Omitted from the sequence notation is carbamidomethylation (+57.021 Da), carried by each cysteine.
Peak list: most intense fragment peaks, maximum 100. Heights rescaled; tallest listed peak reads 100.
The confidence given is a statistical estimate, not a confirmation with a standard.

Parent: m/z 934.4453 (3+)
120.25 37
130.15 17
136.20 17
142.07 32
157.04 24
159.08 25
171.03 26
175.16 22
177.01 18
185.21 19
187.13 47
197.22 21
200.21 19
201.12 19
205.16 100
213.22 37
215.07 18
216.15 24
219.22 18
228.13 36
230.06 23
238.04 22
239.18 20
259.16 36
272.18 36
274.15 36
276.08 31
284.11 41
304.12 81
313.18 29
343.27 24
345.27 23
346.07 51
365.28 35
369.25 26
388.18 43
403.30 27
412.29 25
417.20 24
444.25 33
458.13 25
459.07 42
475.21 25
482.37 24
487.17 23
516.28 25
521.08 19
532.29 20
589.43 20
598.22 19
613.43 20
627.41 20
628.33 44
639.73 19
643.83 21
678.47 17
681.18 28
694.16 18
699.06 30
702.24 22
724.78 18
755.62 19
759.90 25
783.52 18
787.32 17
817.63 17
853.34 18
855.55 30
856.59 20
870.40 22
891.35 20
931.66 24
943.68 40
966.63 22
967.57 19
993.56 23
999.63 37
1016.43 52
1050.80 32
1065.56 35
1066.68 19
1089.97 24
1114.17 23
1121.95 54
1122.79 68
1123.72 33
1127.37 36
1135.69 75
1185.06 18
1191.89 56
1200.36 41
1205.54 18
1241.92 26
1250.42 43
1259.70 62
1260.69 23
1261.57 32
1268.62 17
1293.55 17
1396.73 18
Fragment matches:
ion	m/z
y1 +R	175.16
y3 +NG	346.07
y4 +E	475.21
y4^2+	238.04
y6 +NL	702.24
y8 +QW	1016.43
y10 +GW	1259.70
y11 +H	1396.73
y11^2+	699.06
y12^2+ +L	755.62
y16^2+	999.63
y19^2+ +GNT	1135.69
y20^2+ +E	1200.36
b2 +FG	205.16
b3 +V	304.12
b4 +V	403.30
b5 +E	532.29
b18^2+	1050.80
y1-H2O	157.04
y2-NH3	215.07
y4-NH3	458.13
y7-H2O	870.40
b8-NH3	787.32
a2	177.01
a3	276.08
b6 or y14-H2O^3+	589.43
imm F	120.25
imm W	159.08
y10 isotope	1260.69
Candidates:
1) FGVVEGNTLTCNLHGWQWNLENGR (99%)
Modifications: only the fixed ones
Calculated monoisotopic mass: 2800.3140 Da
Precursor error: +0.0 ppm
Share of listed intensity explained: 34%
Bonds covered: 13 of 23
Species: Mycolicibacterium smegmatis
Order taken from the database: F1-G2, G6-T8, L9-N12, G15-W16, Q17-W18, N19-L20, N22-G23

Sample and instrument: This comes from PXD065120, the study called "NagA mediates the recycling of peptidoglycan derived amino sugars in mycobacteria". Sample source (organism): Mycolicibacterium smegmatis. Proteins were cut into peptides with trypsin. Mass spectrometer used: Orbitrap Fusion. Fragment tolerance: 0.5 m/z.